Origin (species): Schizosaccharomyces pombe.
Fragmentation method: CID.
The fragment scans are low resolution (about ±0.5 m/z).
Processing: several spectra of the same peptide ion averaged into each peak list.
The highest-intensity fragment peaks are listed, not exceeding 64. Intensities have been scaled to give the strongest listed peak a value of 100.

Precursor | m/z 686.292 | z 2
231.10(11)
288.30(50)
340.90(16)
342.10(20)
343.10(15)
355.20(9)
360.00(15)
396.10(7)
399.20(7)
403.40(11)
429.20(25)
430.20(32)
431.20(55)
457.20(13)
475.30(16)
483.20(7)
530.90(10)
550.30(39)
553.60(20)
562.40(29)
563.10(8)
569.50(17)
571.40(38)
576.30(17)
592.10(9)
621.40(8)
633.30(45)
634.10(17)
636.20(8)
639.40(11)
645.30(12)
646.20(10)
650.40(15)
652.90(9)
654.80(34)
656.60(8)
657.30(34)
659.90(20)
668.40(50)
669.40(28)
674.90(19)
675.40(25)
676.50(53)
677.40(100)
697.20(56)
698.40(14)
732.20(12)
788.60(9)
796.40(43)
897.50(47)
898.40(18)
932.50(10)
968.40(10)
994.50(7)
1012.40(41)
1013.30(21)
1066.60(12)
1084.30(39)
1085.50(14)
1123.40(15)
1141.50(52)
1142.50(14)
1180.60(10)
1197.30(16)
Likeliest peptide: TEEDTVM[Oxidation]M[Oxidation]DLR [confident]
Calculated mass: 1370.5694 Da | From protein: Uncharacterized protein PYUK71.03c (SPAPYUK71.03c, Q9UT00)
Peak annotations:
231.10(11) <b2>
288.30(50) <y2>
340.90(16) <none>
342.10(20) <b3-H2O>
343.10(15) <none>
355.20(9) <none>
360.00(15) <b3>
396.10(7) <none>
399.20(7) <none>
403.40(11) <y3>
429.20(25) <none>
430.20(32) <none>
431.20(55) <none>
457.20(13) <b4-H2O>
475.30(16) <b4>
483.20(7) <none>
530.90(10) <none>
550.30(39) <y4>
553.60(20) <none>
562.40(29) <none>
563.10(8) <none>
569.50(17) <none>
571.40(38) <y9 2+>
576.30(17) <b5>
592.10(9) <none>
621.40(8) <none>
633.30(45) <none>
634.10(17) <none>
636.20(8) <y10 2+>
639.40(11) <none>
645.30(12) <none>
646.20(10) <none>
650.40(15) <none>
652.90(9) <none>
654.80(34) <none>
656.60(8) <none>
657.30(34) <b6-H2O>
659.90(20) <none>
668.40(50) <none>
669.40(28) <none>
674.90(19) <none>
675.40(25) <b6>
676.50(53) <none>
677.40(100) <p-H2O 2+>
697.20(56) <y5>
698.40(14) <none>
732.20(12) <none>
788.60(9) <none>
796.40(43) <y6>
897.50(47) <y7>
898.40(18) <y7 isotope>
932.50(10) <none>
968.40(10) <none>
994.50(7) <y8-H2O>
1012.40(41) <y8>
1013.30(21) <y8 isotope>
1066.60(12) <none>
1084.30(39) <b9>
1085.50(14) <b9 isotope>
1123.40(15) <none>
1141.50(52) <y9>
1142.50(14) <y9 isotope>
1180.60(10) <none>
1197.30(16) <b10>